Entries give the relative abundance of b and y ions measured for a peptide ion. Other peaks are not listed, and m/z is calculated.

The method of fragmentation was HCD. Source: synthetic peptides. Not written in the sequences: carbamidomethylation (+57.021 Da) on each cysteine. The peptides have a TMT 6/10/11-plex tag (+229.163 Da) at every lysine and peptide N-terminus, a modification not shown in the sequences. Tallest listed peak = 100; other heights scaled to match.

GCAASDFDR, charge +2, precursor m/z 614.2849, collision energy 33
175.12	100	y1
287.19	7	b1
290.15	4	y2
437.21	93	y3
447.22	9	b2
518.26	14	b3
552.24	2	y4
589.30	20	b4
639.27	3	y5
676.33	10	b5
710.31	5	y6
781.35	5	y7
791.36	85	b6
938.42	8	b7
941.38	3	y8
1053.45	41	b8

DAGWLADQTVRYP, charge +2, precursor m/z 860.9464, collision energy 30
345.20	50	b1
416.23	17	b2
473.26	17	b3
659.34	33	b4
721.88	83	b11++
763.41	100	y6
772.42	33	b5
803.41	50	b12++
843.46	17	b6
949.47	17	y8
958.48	100	b7
1062.56	17	y9
1376.70	17	y12

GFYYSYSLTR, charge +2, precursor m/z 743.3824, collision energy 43
175.12	100	y1
276.17	16	y2
287.19	54	b1
389.25	10	y3
434.26	65	b2
476.28	11	y4
597.32	88	b3
639.35	8	y5
726.38	13	y6
760.39	56	b4
847.42	57	b5
889.44	14	y7
1010.48	11	b6
1052.50	8	y8
1097.51	12	b7
1199.57	3	y9
1210.60	2	b8
1311.65	6	b9

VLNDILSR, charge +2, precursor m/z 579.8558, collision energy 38
175.12	37	y1
262.15	6	y2
329.24	28	b1
375.24	6	y3
442.32	11	b2
488.32	71	y4
556.37	11	b3
603.35	4	y5
671.39	100	b4
717.39	8	y6
784.48	35	b5
830.47	26	y7
897.56	13	b6
984.59	10	b7

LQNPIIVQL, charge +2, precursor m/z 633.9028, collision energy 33
132.10	2	y1
260.16	22	y2
343.25	4	b1
359.23	11	y3
471.31	10	b2
472.31	3	y4
585.36	100	b3
682.41	7	b4
795.49	84	b5
796.49	24	y7
908.58	77	b6
1007.65	29	b7

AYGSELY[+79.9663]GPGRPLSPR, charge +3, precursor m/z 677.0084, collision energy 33
175.12	34	y1
272.17	53	y2
301.21	40	b1
359.20	28	y3
363.22	11	y6++
440.26	29	y8++
464.27	14	b2
468.77	43	y9++
472.29	4	y4
521.29	12	b3
569.34	100	y5
590.29	10	y10++
608.32	17	b4
646.83	38	y11++
730.84	79	b11++
737.37	77	b5
754.87	6	y13++
783.38	12	y14++
835.91	16	b13++
850.45	27	b6
864.91	16	y15++
927.95	10	b15++
1093.48	14	b7
1150.50	9	b8
1304.58	5	b10

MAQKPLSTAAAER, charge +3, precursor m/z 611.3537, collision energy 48
175.12	100	y1
304.16	7	y2
361.21	47	b1
375.20	6	y3
432.25	37	b2
446.24	9	y4
459.29	56	b4++
517.27	13	y5
560.31	31	b3
564.35	14	b6++
607.87	18	b7++
618.32	9	y6
636.88	6	y10++
658.39	12	b8++
693.91	11	b9++
705.35	16	y7
818.44	10	y8
915.49	51	y9
1272.75	5	y10

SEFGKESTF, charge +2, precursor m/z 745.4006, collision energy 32
166.09	2	y1
267.13	4	y2
317.20	28	b1
446.24	59	b2
504.30	36	b5++
568.82	100	b6++
593.31	26	b3
612.34	69	b7++
650.33	12	b4
662.86	77	b8++
840.47	9	y5
897.49	31	y6
1007.59	1	b5
1044.56	39	y7
1136.64	2	b6
1173.60	21	y8

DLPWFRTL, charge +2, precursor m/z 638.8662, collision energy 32
132.10	2	y1
233.15	14	y2
345.20	86	b1
389.25	5	y3
458.28	65	b2
522.80	57	b6++
536.32	5	y4
555.33	10	b3
573.32	11	b7++
722.40	6	y5
741.41	63	b4
819.45	78	y6
888.48	24	b5
932.54	100	y7

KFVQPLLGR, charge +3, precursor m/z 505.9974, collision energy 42
175.12	41	y1
232.14	10	y2
278.18	2	y5++
294.22	29	b1++
345.22	11	y3
367.75	52	b2++
417.29	61	b3++
458.31	9	y4
481.32	100	b4++
529.84	7	b5++
555.36	46	y5
586.38	8	b6++
587.43	7	b1
683.42	9	y6
734.50	5	b2
782.49	8	y7
833.56	4	b3
929.56	12	y8
961.62	4	b4

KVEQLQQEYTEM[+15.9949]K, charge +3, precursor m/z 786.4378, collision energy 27
294.22	3	b1++
326.68	2	y3++
343.75	4	b2++
376.28	19	y1
377.20	4	y4++
408.27	22	b3++
458.74	5	y5++
472.30	31	b4++
523.31	17	y2
528.84	37	b5++
587.29	1	y7++
587.43	5	b1
592.87	78	b6++
652.35	19	y3
656.90	62	b7++
686.50	4	b2
721.42	100	b8++
753.40	36	y4
802.96	42	b9++
815.54	6	b3
853.48	27	b10++
916.46	25	y5
918.00	12	b11++
943.60	13	b4
991.52	4	b12++
1045.51	20	y6
1056.68	13	b5
1173.57	12	y7
1184.74	12	b6
1301.62	5	y8
1312.80	3	b7
1441.84	4	b8

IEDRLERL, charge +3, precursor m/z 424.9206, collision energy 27
132.10	4	y1
265.67	2	y4++
288.20	6	y2
343.25	7	b1
343.72	42	y5++
372.22	15	b4++
401.23	100	y6++
417.25	10	y3
428.76	2	b5++
465.75	3	y7++
472.30	51	b2
493.28	12	b6++
530.33	11	y4
587.32	20	b3